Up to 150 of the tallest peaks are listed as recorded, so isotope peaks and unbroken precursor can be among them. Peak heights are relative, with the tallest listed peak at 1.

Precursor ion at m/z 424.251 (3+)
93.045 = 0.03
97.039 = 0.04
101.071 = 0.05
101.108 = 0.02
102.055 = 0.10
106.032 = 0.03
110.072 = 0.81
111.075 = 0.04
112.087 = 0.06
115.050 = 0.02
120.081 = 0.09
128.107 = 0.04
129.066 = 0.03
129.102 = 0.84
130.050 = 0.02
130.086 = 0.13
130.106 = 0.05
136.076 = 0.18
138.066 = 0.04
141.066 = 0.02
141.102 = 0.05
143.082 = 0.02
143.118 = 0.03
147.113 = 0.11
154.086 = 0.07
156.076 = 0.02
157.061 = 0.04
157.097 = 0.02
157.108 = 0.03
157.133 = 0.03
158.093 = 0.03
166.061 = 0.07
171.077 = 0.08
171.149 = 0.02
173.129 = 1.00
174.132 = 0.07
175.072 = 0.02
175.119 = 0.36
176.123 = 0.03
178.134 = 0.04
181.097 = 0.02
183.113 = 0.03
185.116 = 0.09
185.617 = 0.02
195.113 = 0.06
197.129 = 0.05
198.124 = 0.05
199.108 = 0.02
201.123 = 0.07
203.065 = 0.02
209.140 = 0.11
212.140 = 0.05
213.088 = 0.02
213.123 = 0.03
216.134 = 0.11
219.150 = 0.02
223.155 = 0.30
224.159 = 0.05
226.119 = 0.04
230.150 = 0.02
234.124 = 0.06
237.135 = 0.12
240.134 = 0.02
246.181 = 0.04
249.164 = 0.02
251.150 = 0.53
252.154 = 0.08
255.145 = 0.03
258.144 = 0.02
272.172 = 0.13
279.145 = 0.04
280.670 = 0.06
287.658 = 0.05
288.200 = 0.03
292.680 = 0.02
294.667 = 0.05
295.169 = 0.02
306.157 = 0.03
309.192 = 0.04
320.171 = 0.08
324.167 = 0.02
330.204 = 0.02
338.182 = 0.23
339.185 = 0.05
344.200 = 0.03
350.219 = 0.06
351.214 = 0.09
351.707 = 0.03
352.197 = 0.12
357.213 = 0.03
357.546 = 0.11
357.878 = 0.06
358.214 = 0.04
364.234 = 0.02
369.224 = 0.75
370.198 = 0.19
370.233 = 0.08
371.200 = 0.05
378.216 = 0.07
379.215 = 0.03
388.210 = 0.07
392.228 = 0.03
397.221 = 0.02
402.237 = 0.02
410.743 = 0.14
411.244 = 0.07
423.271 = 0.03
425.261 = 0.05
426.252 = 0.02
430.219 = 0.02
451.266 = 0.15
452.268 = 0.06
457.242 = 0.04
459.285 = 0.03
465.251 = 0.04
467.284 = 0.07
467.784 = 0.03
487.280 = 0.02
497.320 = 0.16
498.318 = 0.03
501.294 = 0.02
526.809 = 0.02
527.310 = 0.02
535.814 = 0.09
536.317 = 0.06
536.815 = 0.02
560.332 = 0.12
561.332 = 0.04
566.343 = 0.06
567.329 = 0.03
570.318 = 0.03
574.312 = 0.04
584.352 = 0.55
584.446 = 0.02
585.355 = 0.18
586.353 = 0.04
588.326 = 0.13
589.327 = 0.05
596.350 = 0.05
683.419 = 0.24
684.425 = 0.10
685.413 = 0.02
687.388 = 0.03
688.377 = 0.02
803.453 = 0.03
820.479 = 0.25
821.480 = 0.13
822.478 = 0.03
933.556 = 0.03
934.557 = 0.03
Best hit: SLHLHVSKPPR
Reliability: firm, 99%
PTMs: none | Chemical formula: C57H95N19O14 | Calculated monoisotopic mass: 1269.7306 Da | Matched intensity: 70% | Bond coverage: 9 of 10 | Organism: Homo sapiens | Specificity: one end was not made by the enzyme | Order not shown by the fragments: S1-L2
Peak annotations:
- y1, 175.12
- y2, 272.17
- y3, 369.22
- y3++, 185.12
- y4, 497.32
- y4++, 249.16
- y5, 584.35
- y5++, 292.68
- y6, 683.42
- y7, 820.48
- y7++, 410.74
- y8, 933.56
- y8++, 467.28
- y9++, 535.81
- y9+++, 357.55
- b2, 201.12
- b3, 338.18
- b4, 451.27
- b5, 588.33
- b5++, 294.67
- b6, 687.39
- b6++, 344.20
- y1-H2O, 157.11
- y1-NH3, 158.09
- y2-NH3, 255.15
- y3-H2O, 351.21
- y3-NH3, 352.20
- y5-H2O, 566.34
- y5-NH3, 567.33
- y7-NH3, 803.45
- y9-H2O++, 526.81
- b2-H2O, 183.11
- b3-H2O, 320.17
- b5-H2O, 570.32
- a2, 173.13
- a4, 423.27
- a5, 560.33
- int(PP), 195.11
- int(SK-H2O), 198.12
- int(HV-CO), 209.14
- int(SK), 216.13
- int(LH-CO), 223.16
- int(HV), 237.14
- int(LH), 251.15
- int(HVS-H2O), 306.16
- int(HVS), 324.17
- int(LHV), 350.22
- int(LHL), 364.23
- int(HLH), 388.21
- int(HLHV), 487.28
- int(LHLH), 501.29
- imm. K, 101.11
- imm. H, 110.07
- imm. R-NH3, 112.09
- imm. H iso1, 111.08
- a2 iso1, 174.13
- y1 iso1, 176.12
- y3++ iso1, 185.62
- int(LH-CO) iso1, 224.16
- int(LH) iso1, 252.15
- b5++ iso1, 295.17
- b3 iso1, 339.19
- y9+++ iso1, 357.88
- y9+++ iso2, 358.21
- y7++ iso1, 411.24
- b4 iso1, 452.27
- y8++ iso1, 467.78
- y9-H2O++ iso1, 527.31
- y9++ iso1, 536.32
- y9++ iso2, 536.82
- a5 iso1, 561.33
- y5 iso1, 585.36
- y5 iso2, 586.35
- b5 iso1, 589.33
- y6 iso1, 684.43
- y7 iso1, 821.48
- y7 iso2, 822.48
- y8 iso1, 934.56

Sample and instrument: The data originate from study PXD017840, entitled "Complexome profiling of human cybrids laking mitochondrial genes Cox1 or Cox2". Material from Homo sapiens was analysed. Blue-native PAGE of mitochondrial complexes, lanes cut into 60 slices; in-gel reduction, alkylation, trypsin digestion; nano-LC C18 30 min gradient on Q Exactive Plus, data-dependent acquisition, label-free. Sample details: run type: fraction series; strain: 143B osteosarcoma-derived cybrid; genotype: lacking mitochondrial MT-CO1 (Cox1); extract: blue-native gel slice, in-gel tryptic digest; fraction: 30. The digestion used trypsin. MS/MS fragmentation: HCD.